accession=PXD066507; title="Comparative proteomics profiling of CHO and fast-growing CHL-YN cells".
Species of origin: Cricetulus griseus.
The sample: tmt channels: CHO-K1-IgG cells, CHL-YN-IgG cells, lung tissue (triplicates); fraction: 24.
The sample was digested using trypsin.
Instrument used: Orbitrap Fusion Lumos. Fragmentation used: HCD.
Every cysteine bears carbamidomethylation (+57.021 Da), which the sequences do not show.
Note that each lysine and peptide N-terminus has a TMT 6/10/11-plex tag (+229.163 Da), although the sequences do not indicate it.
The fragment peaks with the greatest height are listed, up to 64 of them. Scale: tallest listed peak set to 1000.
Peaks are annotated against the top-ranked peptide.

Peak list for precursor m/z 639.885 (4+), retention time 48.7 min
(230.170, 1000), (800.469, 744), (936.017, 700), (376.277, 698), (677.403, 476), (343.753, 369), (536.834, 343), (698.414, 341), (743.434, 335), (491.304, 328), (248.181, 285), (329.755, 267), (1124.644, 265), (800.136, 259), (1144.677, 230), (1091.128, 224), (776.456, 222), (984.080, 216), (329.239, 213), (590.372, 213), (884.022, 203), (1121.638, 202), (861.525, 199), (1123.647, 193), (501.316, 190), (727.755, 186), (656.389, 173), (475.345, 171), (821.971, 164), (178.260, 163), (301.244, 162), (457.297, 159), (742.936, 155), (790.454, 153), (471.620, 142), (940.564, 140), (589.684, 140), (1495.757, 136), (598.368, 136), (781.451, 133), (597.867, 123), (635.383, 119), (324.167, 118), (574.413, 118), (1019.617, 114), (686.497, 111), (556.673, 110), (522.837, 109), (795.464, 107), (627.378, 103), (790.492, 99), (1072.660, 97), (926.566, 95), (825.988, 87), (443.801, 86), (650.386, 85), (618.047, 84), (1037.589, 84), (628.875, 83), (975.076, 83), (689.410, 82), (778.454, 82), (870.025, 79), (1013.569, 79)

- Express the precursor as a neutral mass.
  A neutral mass of 2555.511 Da follows from (m/z − 1.00728) × 4.

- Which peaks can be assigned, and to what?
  {"376.277": "y(1)", "491.304": "y(2)", "590.372": "y(3)", "677.403": "y(4)", "790.492": "y(5)", "861.525": "y(6)", "1144.677": "y(9)", "742.936": "y(12)^2", "778.454": "y(13)^2", "821.971": "y(14)^2", "936.017": "y(16)^2", "743.434": "y(17)^3", "329.239": "b(1)", "686.497": "b(2)", "343.753": "b(2)^2", "501.316": "b(5)^2", "1072.660": "b(6)", "536.834": "b(6)^2", "628.875": "b(8)^2", "471.620": "b(9)^3", "884.022": "b(13)^2", "589.684": "b(13)^3", "940.564": "b(14)^2", "627.378": "b(14)^3", "984.080": "b(15)^2", "656.389": "b(15)^3", "689.410": "b(16)^3", "1091.128": "b(17)^2", "727.755": "b(17)^3", "698.414": "b(9)-NH3^2", "790.454": "b(11)-NH3^2", "975.076": "b(15)-H2O^2", "301.244": "a(1)", "635.383": "parent-H2O^4", "230.170": "whole tag"}

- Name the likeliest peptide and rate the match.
  VKPMSAPSRPSVALSVDK, 99%

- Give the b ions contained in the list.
  b1, b2, b5, b6, b8, b9, b13, b14, b15, b16 and b17.

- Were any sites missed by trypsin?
  No missed sites.

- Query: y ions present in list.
  y1, y2, y3, y4, y5, y6, y9, y12, y13, y14, y16 and y17.

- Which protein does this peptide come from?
  Microtubule-associated protein (I79_011286, G3HKQ7), residues 1029 to 1046; it is shared, with other genes numbering 2.